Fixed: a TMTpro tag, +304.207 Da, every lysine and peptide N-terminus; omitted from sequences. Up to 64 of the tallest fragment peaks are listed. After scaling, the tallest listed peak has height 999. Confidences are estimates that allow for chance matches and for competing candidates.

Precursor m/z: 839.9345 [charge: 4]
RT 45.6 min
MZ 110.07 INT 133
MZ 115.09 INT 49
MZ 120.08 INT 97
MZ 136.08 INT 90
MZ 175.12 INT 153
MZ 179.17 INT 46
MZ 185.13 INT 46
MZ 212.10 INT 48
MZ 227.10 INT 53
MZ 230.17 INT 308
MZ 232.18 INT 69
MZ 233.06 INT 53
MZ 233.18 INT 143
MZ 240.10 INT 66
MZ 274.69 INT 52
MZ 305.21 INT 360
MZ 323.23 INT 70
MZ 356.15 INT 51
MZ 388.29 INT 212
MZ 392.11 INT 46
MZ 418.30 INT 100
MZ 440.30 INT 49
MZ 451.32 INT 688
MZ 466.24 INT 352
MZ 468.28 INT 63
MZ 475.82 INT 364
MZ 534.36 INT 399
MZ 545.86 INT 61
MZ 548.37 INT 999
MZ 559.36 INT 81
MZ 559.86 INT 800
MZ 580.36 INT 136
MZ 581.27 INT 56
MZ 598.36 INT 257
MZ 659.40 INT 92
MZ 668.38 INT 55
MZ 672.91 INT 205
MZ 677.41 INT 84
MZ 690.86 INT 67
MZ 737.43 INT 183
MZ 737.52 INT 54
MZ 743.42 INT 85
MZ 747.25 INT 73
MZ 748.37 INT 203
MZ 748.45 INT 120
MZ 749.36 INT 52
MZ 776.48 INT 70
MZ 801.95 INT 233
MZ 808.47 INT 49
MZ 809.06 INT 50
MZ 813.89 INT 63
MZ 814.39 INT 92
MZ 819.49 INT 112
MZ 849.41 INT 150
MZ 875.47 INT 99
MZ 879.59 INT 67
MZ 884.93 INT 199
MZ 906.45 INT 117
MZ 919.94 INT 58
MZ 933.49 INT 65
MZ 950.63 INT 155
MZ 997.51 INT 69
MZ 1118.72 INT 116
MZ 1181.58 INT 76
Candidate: KAAAPAPEEEM[Oxidation]DECEQALAAEPK
Estimated probability: 0.99
Not ruled out: none close
Elemental formula: C125[13C]21H237N29[15N]6O49S2
Calculated monoisotopic mass: 3355.7097 Da
Mass error: -0.3 ppm
Bond coverage: 14 of 22
Protein's organism: Homo sapiens
Neutral mass: 3355.709 Da
Order not shown by the fragments: P5-A6, P7-E8, D12-E13, C14-L18
Peak assignments:
internal-AL	185.13
internal-PE	227.10
internal-EC	233.06
y2^2	274.69
intact tag	305.21
internal-PEE	356.15
internal-EM[Oxidation]D	392.11
b3^2	440.30
y1	451.32
b4^2	475.82
y2	548.37
b6^2	559.86
y3-H2O	659.40
b8^2	672.91
y3	677.41
b9^2	737.43
b1	737.52
internal-PEEEM[Oxidation]D	747.25
y4	748.45
b10^2	801.95
y5	819.49
b11^2	875.47
b3	879.59
b4	950.63
b13^2	997.51
b6	1118.72

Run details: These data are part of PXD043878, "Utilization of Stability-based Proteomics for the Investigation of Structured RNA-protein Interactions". Organism of origin: Homo sapiens. Recorded for this sample: strain: LNCaP; material: nuclear lysate. The protease used was trypsin. The instrument was Orbitrap Exploris 480, and the fragmentation method was HCD.